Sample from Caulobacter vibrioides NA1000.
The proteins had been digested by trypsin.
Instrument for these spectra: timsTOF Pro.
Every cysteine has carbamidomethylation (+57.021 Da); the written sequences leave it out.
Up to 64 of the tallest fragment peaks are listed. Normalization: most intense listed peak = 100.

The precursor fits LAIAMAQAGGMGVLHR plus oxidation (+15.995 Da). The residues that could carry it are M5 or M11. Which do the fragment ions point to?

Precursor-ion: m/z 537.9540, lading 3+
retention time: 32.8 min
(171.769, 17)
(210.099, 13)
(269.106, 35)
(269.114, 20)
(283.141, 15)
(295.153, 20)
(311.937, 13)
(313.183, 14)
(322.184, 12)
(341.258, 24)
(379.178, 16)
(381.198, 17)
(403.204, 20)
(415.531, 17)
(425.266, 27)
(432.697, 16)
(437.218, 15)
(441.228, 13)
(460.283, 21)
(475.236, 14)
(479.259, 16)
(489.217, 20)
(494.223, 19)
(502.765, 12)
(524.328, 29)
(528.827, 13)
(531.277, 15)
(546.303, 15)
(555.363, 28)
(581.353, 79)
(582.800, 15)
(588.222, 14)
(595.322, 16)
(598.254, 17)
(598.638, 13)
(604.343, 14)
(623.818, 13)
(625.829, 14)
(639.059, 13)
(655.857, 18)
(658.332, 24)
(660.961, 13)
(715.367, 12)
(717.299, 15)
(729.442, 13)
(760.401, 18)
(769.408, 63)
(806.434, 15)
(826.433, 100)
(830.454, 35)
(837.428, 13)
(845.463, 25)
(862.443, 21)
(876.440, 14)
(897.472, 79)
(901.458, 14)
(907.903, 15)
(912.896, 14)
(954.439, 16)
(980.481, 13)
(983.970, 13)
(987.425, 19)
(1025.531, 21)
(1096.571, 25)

The modification resides on M5; written in full, LAIAM[Oxidation]AQAGGMGVLHR. A fit to y(7) at 769.408, y(8) at 826.433 and y(9) at 897.472 is obtained with M5 and not with M11.

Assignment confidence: 99%
Annotation: 295.153 is y(2)-NH3 | 403.204 is int(AIAM[Oxidation]) | 425.266 is y(3) | 524.328 is y(4) | 581.353 is y(5) | 715.367 is b(7) | 769.408 is y(7) | 826.433 is y(8) | 897.472 is y(9) | 1025.531 is y(10) | 1096.571 is y(11)